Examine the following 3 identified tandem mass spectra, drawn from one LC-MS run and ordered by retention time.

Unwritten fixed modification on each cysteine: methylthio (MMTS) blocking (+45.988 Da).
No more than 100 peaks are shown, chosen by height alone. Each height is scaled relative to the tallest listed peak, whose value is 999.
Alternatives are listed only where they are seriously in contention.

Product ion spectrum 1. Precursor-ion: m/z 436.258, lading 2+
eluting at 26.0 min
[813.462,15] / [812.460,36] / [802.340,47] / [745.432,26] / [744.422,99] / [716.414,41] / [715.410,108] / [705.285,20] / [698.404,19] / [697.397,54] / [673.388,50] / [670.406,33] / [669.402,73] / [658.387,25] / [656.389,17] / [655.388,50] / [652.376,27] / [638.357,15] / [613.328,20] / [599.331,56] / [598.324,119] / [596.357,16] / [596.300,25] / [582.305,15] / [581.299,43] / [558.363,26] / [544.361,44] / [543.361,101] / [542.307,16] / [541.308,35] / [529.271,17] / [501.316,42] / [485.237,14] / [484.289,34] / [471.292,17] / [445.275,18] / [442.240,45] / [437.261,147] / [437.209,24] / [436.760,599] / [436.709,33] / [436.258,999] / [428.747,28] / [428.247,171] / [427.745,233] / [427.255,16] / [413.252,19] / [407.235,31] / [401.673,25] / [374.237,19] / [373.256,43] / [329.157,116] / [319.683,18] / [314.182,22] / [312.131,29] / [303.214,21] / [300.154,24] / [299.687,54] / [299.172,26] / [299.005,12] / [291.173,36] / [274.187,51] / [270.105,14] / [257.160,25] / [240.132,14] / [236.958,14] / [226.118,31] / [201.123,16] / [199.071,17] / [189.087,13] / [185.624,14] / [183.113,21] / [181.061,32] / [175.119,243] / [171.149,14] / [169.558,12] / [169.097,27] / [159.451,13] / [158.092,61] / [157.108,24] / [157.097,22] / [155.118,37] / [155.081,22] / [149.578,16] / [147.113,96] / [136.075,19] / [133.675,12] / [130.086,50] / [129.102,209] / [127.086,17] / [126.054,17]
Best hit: RGDIVGVR - 99%
Fragment annotation: 129.102 internal VG-CO, 157.097 internal VG, 157.108 y1-H2O, 158.092 y1-NH3, 175.119 y1, 257.160 y2-NH3, 274.187 y2, 312.131 b3-NH3, 314.182 y3-NH3, 329.157 b3, 413.252 y4-NH3, 427.255 precursor-H2O(2+), 427.745 precursor-NH3(2+), 428.247 precursor-NH3(2+) iso1, 428.747 precursor-NH3(2+) iso2, 436.258 precursor(2+), 436.760 precursor(2+) iso1, 437.261 precursor(2+) iso2, 442.240 b4, 541.308 b5, 542.307 b5 iso1, 543.361 y5, 544.361 y5 iso1, 581.299 b6-NH3, 582.305 b6-NH3 iso1, 598.324 b6, 599.331 b6 iso1, 658.387 y6, 669.402 a7, 670.406 a7 iso1, 697.397 b7, 698.404 b7 iso1, 715.410 y7, 716.414 y7 iso1

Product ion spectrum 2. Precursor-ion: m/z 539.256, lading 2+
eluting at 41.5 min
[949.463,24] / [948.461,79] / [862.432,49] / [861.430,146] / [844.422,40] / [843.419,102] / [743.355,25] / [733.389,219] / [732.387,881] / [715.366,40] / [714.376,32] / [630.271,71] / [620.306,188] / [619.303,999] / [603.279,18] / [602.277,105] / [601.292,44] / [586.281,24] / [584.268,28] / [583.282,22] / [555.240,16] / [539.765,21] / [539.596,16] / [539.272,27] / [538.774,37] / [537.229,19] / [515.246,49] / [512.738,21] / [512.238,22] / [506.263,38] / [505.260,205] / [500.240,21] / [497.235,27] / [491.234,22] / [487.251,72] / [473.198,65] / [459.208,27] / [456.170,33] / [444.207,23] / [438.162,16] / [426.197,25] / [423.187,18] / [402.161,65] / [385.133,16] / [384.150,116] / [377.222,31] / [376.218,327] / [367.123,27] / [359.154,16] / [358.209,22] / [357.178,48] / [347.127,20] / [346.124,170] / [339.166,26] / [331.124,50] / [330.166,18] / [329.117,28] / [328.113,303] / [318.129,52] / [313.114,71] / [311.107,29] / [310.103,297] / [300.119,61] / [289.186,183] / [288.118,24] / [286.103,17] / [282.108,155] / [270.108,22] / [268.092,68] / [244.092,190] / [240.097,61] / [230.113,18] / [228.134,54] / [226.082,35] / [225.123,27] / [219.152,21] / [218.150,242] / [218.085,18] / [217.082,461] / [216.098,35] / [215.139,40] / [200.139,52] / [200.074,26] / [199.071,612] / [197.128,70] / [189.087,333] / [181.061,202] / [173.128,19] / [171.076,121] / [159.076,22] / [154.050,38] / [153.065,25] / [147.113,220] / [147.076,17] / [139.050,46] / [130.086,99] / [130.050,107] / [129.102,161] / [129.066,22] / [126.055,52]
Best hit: [+42.0106]-SSEINESAAK - 99%
Fragment annotation: 129.102 y1-H2O, 130.050 b1, 130.086 y1-NH3, 147.113 y1, 159.076 internal SA, 189.087 a2, 199.071 b2-H2O, 200.074 b2-H2O iso1, 200.139 y2-H2O, 216.098 internal NE-CO, 217.082 b2, 218.085 b2 iso1, 218.150 y2, 219.152 y2 iso1, 226.082 internal NE-H2O, 228.134 internal IN, 230.113 internal SAA, 244.092 internal NE, 270.108 internal ESA-H2O, 288.118 internal ESA, 289.186 y3, 313.114 internal NES-H2O, 318.129 a3, 328.113 b3-H2O, 329.117 b3-H2O iso1, 330.166 internal SEI, 331.124 internal NES, 339.166 internal EIN-H2O, 346.124 b3, 347.127 b3 iso1, 357.178 internal EIN, 358.209 y4-H2O, 359.154 internal ESAA, 376.218 y4, 377.222 y4 iso1, 402.161 internal NESA, 444.207 internal SEIN, 459.208 b4, 487.251 y5-H2O, 505.260 y5, 506.263 y5 iso1, 555.240 b5-H2O, 601.292 y6-H2O, 602.277 y6-NH3, 603.279 y6-NH3 iso1, 619.303 y6, 620.306 y6 iso1, 714.376 y7-H2O, 715.366 y7-NH3, 732.387 y7, 733.389 y7 iso1, 843.419 y8-H2O, 844.422 y8-H2O iso1, 861.430 y8, 862.432 y8 iso1, 948.461 y9, 949.463 y9 iso1

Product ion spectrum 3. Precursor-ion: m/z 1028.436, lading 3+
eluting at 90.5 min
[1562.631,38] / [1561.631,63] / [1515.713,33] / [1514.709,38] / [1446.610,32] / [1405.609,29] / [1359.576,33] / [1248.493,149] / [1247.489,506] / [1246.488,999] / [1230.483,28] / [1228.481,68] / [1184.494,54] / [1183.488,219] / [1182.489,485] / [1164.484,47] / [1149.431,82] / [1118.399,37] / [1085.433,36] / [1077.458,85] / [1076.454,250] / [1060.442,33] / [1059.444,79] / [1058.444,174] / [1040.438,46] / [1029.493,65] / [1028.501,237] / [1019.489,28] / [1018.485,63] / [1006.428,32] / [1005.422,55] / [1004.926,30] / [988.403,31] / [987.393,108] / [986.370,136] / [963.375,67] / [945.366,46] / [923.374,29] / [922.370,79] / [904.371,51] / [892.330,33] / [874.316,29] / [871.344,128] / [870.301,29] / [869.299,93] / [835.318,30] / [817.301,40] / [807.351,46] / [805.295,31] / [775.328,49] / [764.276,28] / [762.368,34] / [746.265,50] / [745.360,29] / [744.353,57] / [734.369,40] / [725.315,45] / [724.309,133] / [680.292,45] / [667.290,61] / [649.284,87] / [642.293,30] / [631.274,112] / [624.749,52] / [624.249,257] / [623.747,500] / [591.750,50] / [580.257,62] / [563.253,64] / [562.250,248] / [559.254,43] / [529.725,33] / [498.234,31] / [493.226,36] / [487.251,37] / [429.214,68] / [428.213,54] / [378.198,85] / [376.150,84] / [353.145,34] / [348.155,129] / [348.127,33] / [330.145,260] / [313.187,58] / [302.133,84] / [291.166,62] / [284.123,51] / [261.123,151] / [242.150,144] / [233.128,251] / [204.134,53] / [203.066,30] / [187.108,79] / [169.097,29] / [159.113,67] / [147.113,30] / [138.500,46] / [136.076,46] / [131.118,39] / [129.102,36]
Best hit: IQADMTDETAPYSVDSLPYDM[+15.9949]GSSDSSGK - 99%
Fragment annotation: 129.102 y1-H2O, 136.076 imm(Y), 147.113 y1, 169.097 internal AP, 187.108 y2-NH3, 203.066 internal DS, 204.134 y2, 233.128 internal PY-CO, 242.150 b2, 261.123 internal PY, 284.123 internal ETA-H2O, 291.166 y3, 302.133 internal ETA, 313.187 b3, 330.145 internal PYS-H2O, 348.155 internal PYS, 376.150 internal PYD, 378.198 y4, 428.213 b4, 493.226 y5, 559.254 b5, 562.250 y6-H2O, 563.253 y6-H2O iso1, 580.257 y6, 591.750 y12-CH4SO(2+), 623.747 y12(2+), 624.249 y12(2+) iso1, 624.749 y12(2+) iso2, 642.293 b6-H2O, 649.284 y7-H2O, 667.290 y7, 680.292 y13(2+), 724.309 y8, 725.315 y8 iso1, 775.328 b7, 807.351 y9-CH4SO, 871.344 y9, 904.371 b8, 922.370 y10-CH4SO, 923.374 y10-CH4SO iso1, 986.370 y10, 1005.422 b9, 1006.428 b9 iso1, 1058.444 b10-H2O, 1059.444 b10-H2O iso1, 1060.442 b10-H2O iso2, 1076.454 b10, 1077.458 b10 iso1, 1085.433 y11-CH4SO, 1149.431 y11, 1182.489 y12-CH4SO, 1183.488 y12-CH4SO iso1, 1184.494 y12-CH4SO iso2, 1228.481 y12-H2O, 1246.488 y12, 1247.489 y12 iso1, 1248.493 y12 iso2, 1359.576 y13, 1446.610 y14, 1561.631 y15, 1562.631 y15 iso1

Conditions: Origin (species): Marchantia polymorpha. Protein digestion was performed with trypsin. How were the spectra acquired? On Orbitrap Exploris 480, using HCD.